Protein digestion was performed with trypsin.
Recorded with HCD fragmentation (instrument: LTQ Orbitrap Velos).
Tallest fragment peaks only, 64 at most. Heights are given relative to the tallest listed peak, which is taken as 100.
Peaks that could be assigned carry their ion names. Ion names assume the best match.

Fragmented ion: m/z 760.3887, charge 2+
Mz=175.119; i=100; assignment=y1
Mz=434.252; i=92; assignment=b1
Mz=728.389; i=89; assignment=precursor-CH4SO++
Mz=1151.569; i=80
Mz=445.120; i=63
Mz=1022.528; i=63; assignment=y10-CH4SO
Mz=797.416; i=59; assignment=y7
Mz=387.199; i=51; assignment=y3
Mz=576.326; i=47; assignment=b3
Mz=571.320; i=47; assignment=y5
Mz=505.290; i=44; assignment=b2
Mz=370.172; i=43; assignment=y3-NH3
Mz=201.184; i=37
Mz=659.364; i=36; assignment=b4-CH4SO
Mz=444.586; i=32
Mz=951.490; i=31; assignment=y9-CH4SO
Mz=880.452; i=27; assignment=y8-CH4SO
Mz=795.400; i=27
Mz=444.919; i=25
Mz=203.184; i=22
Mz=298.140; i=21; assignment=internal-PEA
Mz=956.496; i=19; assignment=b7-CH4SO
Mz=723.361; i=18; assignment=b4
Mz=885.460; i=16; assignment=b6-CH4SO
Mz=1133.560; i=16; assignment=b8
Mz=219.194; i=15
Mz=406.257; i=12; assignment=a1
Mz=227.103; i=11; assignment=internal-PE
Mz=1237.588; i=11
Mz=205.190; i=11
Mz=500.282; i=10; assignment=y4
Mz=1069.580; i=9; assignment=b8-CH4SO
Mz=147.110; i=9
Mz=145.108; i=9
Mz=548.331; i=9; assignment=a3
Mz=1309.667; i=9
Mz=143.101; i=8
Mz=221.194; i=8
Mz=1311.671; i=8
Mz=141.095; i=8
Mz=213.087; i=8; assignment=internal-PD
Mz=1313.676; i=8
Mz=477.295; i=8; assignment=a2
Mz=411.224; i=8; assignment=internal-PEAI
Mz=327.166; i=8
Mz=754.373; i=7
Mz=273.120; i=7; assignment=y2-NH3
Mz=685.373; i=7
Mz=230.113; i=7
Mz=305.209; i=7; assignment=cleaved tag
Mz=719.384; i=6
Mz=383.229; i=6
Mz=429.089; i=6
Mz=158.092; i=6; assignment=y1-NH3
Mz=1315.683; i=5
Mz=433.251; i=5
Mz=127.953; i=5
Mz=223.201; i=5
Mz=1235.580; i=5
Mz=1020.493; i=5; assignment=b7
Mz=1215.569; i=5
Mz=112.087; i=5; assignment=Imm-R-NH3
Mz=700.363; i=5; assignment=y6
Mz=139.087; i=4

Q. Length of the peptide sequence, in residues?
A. It contains 11 residues.

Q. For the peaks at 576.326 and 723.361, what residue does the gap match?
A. The gap comes to 147.035. The residue that fits is methionine (M) with oxidation, residue mass 147.035.

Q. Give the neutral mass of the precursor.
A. 1518.763 Da, obtained as 2 × (m/z − 1.00728).

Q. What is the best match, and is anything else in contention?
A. [iTRAQ8plex]-EAAM[Oxidation]PEAIPDR [confident]

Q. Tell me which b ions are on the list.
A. b1, b2, b3, b4, b7 and b8.

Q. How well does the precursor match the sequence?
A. The calculated m/z comes out at 760.3900, for an error of -1.7 ppm.

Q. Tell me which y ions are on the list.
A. y1, y3, y4, y5, y6 and y7.

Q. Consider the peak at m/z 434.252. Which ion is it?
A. Peak at m/z 434.252, assigned b1: the first residue (E), charge 1+.